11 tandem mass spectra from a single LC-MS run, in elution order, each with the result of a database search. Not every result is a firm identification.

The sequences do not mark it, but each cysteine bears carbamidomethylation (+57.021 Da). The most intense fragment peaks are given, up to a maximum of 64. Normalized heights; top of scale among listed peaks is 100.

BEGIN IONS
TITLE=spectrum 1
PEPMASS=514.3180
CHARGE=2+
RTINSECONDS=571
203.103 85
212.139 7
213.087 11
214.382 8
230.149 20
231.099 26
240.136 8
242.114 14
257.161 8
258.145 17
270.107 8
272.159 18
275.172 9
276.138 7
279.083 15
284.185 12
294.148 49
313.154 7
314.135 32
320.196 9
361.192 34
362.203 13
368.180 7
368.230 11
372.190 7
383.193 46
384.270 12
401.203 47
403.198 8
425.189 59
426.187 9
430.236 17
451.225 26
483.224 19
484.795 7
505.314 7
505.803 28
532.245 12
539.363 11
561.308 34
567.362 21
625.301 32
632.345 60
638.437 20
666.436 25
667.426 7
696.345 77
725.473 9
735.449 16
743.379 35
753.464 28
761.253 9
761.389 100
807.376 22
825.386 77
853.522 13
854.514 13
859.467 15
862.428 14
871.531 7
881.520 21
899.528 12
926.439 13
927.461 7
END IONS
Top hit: RPLK[+72.0211]VSQK
Match confidence: strong
Competing matches: nothing close
Precursor mass error: +2.8 ppm
Explained intensity: 18%
Cleavages seen: 5 of 7
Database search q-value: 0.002
Taxon: Homo sapiens
Order not shown by the fragments: P2-K4
Identified fragments: parent-NH3^2+ (505.803), b6 (753.464), b5 (666.436), b7 (881.520), b4 (567.362), a5 (638.437), y2-NH3 (258.145), b6-H2O (735.449), y7-H2O (853.522), y3 (362.203), b4^2+ (284.185), b6-H2O^2+ (368.230), a6 (725.473), y2 (275.172), y2-H2O (257.161), parent-H2O^2+ (505.314), y7 (871.531)

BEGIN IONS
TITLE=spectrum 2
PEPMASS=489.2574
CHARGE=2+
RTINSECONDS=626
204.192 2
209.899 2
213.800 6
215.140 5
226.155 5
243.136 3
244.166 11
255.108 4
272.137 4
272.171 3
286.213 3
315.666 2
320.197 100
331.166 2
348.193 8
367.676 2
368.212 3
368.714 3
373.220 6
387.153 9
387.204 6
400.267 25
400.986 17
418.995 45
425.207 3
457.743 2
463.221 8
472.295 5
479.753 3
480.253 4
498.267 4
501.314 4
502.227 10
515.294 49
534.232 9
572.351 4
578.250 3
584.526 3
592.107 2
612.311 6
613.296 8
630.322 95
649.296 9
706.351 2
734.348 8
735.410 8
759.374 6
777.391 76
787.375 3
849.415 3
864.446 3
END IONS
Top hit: K[+72.0211]FDDRPK
Match confidence: moderate
Competing matches: nothing close
Identified fragments: a2 (320.197), y5 (630.322), y6 (777.391), y4 (515.294), y3 (400.267), y2 (244.166), internal FDDR (534.232), y5-NH3 (613.296), b2 (348.193), b3 (463.221), b5 (734.348), y6-H2O (759.374), y5-H2O (612.311), y2-H2O (226.155), y4-NH3 (498.267), internal DR (272.137), parent-H2O^2+ (480.253), b4 (578.250), a5 (706.351), b2-NH3 (331.166), y5^2+ (315.666), b5^2+ (367.676)

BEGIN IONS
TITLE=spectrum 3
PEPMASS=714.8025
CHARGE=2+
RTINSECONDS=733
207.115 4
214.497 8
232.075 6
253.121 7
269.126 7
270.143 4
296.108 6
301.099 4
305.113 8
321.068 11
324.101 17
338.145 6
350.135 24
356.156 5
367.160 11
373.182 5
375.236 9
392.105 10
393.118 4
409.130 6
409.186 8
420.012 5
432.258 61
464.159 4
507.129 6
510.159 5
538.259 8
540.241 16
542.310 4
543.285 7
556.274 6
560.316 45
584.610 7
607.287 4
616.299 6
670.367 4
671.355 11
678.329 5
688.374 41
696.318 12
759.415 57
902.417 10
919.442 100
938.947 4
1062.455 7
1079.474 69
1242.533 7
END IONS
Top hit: DAYCCAQQGK[+72.0211]R
Match confidence: strong
Competing matches: nothing close
Precursor mass error: -1.2 ppm
Explained intensity: 76%
Cleavages seen: 8 of 10
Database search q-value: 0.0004
Taxon: Homo sapiens
Order not shown by the fragments: D1-A2, K10-R11
Identified fragments: y7 (919.442), y8 (1079.474), y3 (432.258), y6 (759.415), y4 (560.316), y5 (688.374), b3 (350.135), internal YC (324.101), y8^2+ (540.241), internal CC (321.068), y5-NH3 (671.355), y7-NH3 (902.417), internal CCA (392.105), y2 (375.236), y8-NH3 (1062.455), y4-NH3 (543.285), y9 (1242.533), internal CA (232.075), internal YC-CO (296.108)

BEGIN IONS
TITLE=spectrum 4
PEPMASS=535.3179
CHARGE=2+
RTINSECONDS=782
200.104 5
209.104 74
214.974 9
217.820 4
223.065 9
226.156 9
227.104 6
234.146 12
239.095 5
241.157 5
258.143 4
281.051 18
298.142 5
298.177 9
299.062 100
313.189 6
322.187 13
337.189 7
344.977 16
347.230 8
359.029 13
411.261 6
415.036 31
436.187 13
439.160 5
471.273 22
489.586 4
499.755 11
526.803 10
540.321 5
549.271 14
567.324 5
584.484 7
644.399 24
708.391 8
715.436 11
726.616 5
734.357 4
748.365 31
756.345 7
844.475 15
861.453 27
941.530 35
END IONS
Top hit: KPEAPK[+72.0211]LSK
Match confidence: moderate
Competing matches: nothing close
Identified fragments: y8 (941.530), y5 (644.399), y8^2+ (471.273), y7 (844.475), y2 (234.146), y6 (715.436), parent-NH3^2+ (526.803), b2 (226.156), internal PEAPK[+72.0211]L (708.391), y3 (347.230), b3-H2O (337.189), internal PK[+72.0211]L (411.261), internal PEA (298.142)

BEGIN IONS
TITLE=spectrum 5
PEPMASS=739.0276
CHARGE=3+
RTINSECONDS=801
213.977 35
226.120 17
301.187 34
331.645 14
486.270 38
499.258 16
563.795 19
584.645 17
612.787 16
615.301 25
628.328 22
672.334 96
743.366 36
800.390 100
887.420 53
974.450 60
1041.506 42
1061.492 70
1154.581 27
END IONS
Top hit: KDPSK[+72.0211]NQGGGLSSSGAGEGQGPK
Match confidence: moderate
Competing matches: nothing close
Identified fragments: y9 (800.390), y7 (672.334), y12 (1061.492), y11 (974.450), y10 (887.420), b10 (1041.506), y5 (486.270), y8 (743.366), y3 (301.187), b11 (1154.581), y6 (615.301), b5 (628.328), b2-H2O (226.120), b12-NH3^2+ (612.787)

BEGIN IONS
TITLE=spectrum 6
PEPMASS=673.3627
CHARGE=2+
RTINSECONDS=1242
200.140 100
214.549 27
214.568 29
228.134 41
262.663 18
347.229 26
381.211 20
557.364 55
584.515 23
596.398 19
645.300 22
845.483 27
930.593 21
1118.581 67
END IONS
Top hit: NLSDACKPLK[+72.0211]K
Match confidence: weak
Competing matches: nothing close
Identified fragments: a2 (200.140), y9 (1118.581), y4 (557.364), b2 (228.134), y6 (845.483), y2 (347.229)

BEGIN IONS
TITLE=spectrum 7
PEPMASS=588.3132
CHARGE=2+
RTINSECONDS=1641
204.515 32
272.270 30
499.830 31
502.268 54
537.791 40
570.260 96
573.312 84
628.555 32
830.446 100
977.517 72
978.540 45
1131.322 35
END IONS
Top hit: TPFGK[+72.0211]AAAGQR
Match confidence: strong
Competing matches: nothing close
Precursor mass error: +2.0 ppm
Explained intensity: 54%
Cleavages seen: 5 of 10
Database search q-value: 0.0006
Taxon: Homo sapiens
Order not shown by the fragments: G4-K5, A7-R11
Identified fragments: y8 (830.446), y6 (573.312), y9 (977.517), y5 (502.268), y10^2+ (537.791)

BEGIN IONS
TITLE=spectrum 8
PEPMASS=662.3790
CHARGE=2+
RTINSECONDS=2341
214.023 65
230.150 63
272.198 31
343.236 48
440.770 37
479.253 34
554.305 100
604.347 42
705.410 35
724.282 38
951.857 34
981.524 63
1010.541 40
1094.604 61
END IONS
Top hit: TKIEFVTGTK[+72.0211]K
Match confidence: very weak
Competing matches: nothing close
Identified fragments: b2 (230.150), y8 (981.524), y9 (1094.604), b3 (343.236), y6 (705.410)

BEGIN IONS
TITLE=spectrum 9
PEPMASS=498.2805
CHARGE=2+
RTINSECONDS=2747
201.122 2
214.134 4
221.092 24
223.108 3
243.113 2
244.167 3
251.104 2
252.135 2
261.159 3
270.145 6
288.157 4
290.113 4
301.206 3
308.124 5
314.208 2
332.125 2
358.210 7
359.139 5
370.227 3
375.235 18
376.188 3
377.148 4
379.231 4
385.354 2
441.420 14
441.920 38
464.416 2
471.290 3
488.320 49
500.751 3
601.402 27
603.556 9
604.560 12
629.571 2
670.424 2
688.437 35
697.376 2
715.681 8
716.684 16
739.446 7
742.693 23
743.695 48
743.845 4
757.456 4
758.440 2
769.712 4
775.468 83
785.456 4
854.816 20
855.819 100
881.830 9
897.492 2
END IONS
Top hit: GYSSLLK[+72.0211]R
Match confidence: moderate
Competing matches: nothing close
Identified fragments: y6 (775.468), y3 (488.320), y5 (688.437), y4 (601.402), b2 (221.092), y2 (375.235), y2-NH3 (358.210), internal SSL-H2O (270.145), b3 (308.124), y6-H2O (757.456), b4-H2O (377.148), internal SSL (288.157), y6-H2O^2+ (379.231), b3-H2O (290.113), y3-NH3 (471.290), y4^2+ (301.206), internal YS-CO (223.108), internal LK[+72.0211] (314.208), internal YS (251.104), y5-H2O (670.424), y6-NH3 (758.440), internal SL (201.122)

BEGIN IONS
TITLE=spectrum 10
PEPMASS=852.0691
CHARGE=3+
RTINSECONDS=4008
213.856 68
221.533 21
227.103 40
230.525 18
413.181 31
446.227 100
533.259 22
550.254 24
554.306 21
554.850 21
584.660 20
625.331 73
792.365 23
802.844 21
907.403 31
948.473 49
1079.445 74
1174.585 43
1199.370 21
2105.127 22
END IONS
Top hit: APK[+72.0211]QQPPEPEWIGDGESTSPSDK as its M+2 isotope
Match confidence: weak
Competing matches: nothing close
Identified fragments: y4 (446.227), y11 (1079.445), b5 (625.331), b8 (948.473), b10 (1174.585), internal PE (227.103), internal PEW (413.181), y9 (907.403), internal PPEPE (550.254), y5 (533.259), y15^2+ (802.844)

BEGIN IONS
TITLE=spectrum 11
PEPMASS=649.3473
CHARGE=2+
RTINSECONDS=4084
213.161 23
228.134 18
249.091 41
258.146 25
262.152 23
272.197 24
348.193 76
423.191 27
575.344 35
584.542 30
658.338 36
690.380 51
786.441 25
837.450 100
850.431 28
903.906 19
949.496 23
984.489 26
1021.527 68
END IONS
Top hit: LVTM[+15.9949]FDK[+72.0211]LSR
Match confidence: strong
Competing matches: nothing close
Precursor mass error: +4.1 ppm
Explained intensity: 32%
Cleavages seen: 5 of 9
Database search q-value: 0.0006
Taxon: Homo sapiens
Order not shown by the fragments: L1-V2, D6-L8, S9-R10
Identified fragments: y6 (837.450), y5 (690.380), y7 (984.489), b2 (213.161), y2 (262.152)

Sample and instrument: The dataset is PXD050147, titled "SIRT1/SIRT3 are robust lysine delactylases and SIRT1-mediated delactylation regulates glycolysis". In terms of species, the sample is from Homo sapiens. The sample: strain: HepG2; material: cells; health: hepatoblastoma; genotype: SIRT1 knockout; extract: lysine lactylation peptide enrichment (pan anti-Kla). Digest: trypsin. How were the spectra acquired? On Q Exactive HF, using HCD.